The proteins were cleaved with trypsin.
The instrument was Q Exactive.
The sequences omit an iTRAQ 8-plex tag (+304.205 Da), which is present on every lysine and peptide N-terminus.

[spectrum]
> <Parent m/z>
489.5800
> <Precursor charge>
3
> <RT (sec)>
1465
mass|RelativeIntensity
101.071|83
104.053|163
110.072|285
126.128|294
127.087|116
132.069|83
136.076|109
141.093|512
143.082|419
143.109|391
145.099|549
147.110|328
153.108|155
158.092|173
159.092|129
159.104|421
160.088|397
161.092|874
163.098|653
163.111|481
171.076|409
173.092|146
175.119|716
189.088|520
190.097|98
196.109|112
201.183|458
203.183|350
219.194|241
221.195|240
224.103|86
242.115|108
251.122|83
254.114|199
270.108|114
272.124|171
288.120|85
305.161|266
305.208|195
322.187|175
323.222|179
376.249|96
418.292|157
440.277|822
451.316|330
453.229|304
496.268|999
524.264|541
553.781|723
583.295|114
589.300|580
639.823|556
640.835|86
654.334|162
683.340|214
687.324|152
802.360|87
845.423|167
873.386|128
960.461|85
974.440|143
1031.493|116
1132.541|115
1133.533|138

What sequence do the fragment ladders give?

The precursor at m/z 489.5800 with charge 3+ has a neutral mass of 1465.718 Da.

Stepping through the y ions from the C-terminus, beginning from water plus a proton (19.018):
y1 175.119: +156.101 = R
y2 322.187: +147.068 = F
y3 453.229: +131.042 = M
y4 524.264: +71.035 = A
y5 687.324: +163.060 = Y
y6 802.360: +115.036 = D
y7 873.386: +71.026 = A
y8 974.440: +101.054 = T
Difference between MH+ and the last y ion: 492.29 = possibly G + M, or S + T, after taking off the terminal +304.21 (order not shown)

Combined: <492.29>TADYAMFR. These steps give only the mass of each gap.

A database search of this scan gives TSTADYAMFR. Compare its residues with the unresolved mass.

492.29 Da is (+304.21)-TS, whose residues add up to 492.285.
Peptide mass: 1465.718 Da (calculated).

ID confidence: near certain
Matched peaks: y1+ +R = 175.119, y2+ +F = 322.187, y3+ +M = 453.229, y4+ +A = 524.264, y5+ +Y = 687.324, y6+ +D = 802.360, y7+ +A = 873.386, y8+ +T = 974.440, y1-NH3+ = 158.092, y2-NH3+ = 305.161, imm. M = 104.053, imm. Y = 136.076